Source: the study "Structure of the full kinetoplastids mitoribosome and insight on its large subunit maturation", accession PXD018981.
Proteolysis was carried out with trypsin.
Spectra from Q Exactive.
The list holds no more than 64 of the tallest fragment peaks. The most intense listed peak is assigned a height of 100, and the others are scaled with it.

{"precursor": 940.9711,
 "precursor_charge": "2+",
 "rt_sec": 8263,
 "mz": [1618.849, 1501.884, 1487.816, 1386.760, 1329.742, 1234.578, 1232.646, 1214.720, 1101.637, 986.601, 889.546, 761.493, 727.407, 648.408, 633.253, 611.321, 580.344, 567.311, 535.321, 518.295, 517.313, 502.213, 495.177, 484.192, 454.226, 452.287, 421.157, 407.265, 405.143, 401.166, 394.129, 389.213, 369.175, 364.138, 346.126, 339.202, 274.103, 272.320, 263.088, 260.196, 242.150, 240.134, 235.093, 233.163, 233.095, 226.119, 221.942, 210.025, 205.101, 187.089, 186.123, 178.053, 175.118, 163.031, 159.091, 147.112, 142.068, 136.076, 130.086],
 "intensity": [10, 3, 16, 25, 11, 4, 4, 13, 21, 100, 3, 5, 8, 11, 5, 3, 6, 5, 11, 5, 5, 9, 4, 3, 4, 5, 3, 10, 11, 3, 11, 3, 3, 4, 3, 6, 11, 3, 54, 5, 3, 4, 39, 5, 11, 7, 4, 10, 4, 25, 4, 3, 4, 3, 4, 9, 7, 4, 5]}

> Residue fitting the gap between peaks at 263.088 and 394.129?
The separation is 131.041, consistent with methionine (M) at residue mass 131.040.

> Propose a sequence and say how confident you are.
MMMTGDLDPQLLQFIK, 99%

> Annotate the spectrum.
986.601 y8
263.088 b2
235.093 a2
1386.760 y12
1101.637 y9
1487.816 y13
1214.720 y10
274.103 internal TGD
233.095 internal MT
405.143 internal MTGD
648.408 y5
394.129 b3
535.321 y4
1329.742 y11
1618.849 y14
407.265 y3
147.112 y1
226.119 internal PQ
339.202 internal PQL
580.344 internal PQLLQ
761.493 y6
452.287 internal PQLL
260.196 y2
518.295 y4-NH3
517.313 y4-H2O
130.086 y1-NH3
495.177 b4
205.101 internal MT-CO
364.138 internal MMT
401.166 internal GDLD
421.157 internal MMTG
242.150 internal QL
889.546 y7
346.126 internal MMT-H2O

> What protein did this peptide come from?
Putative mitochondrial RNA binding complex 1 subunit (C3747_81g28, A0A2V2WKQ8, Trypanosoma cruzi), residues 496 to 511.

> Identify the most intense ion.
It is y8 at m/z 986.601: the last 8 residues (PQLLQFIK), charge 1+.